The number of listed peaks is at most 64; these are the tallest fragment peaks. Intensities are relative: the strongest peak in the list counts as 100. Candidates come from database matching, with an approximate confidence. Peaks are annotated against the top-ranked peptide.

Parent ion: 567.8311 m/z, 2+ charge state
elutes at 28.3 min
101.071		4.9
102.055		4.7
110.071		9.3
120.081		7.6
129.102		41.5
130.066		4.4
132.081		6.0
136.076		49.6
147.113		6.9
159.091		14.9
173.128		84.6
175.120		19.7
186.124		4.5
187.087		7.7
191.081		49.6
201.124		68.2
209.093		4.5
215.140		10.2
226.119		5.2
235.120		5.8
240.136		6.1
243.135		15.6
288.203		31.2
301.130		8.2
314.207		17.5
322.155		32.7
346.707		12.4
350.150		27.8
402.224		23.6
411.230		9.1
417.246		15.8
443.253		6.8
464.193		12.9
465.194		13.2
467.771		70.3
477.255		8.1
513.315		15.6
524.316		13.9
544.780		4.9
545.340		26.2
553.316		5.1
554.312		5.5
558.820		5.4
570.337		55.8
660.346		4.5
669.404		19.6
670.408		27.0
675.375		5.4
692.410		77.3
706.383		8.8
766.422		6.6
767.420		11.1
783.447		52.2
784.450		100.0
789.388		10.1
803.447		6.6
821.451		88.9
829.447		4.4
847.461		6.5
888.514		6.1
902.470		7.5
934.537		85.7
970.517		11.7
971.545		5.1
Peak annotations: 175.120 y1, 288.203 y2, 417.246 y3, 545.340 y4, 692.410 y5, 346.707 y5++, 821.451 y6, 411.230 y6++, 934.537 y7, 467.771 y7++, 524.316 y8++, 201.124 b2, 314.207 b3, 443.253 b4, 847.461 b7, 675.375 y5-NH3, 803.447 y6-H2O, 402.224 y6-H2O++, 829.447 b7-H2O, 173.128 a2, 558.820 prec-H2O++, 215.140 internal LE-CO, 243.135 internal LE, 102.055 imm. E, 120.081 imm. F
Best match: SLLEFKELR
Chance of being right: 0.99
Mods: none | Calculated mass: 1133.6445 Da | Mass error: +2.8 ppm | Backbone bonds with an ion: 8 of 8 | Source protein: alpha-L-fucosidase (Amuc_0392, B2UNB9) | Residues: 352-360 | Organism: Akkermansia muciniphila | Precursor neutral mass: 1133.648 Da | Order not fixed by the main ion series: none
Another precursor seems to contribute: YWNVGPQLR/2 at m/z 566.80, with 350.150 b2, 464.193 b3, 513.315 y4, 570.337 y5, 669.404 y6, 783.447 y7

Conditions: The sample was prepared from Akkermansia muciniphila ATCC BAA-835. Proteolysis: trypsin. These are HCD spectra acquired on Orbitrap Exploris 480.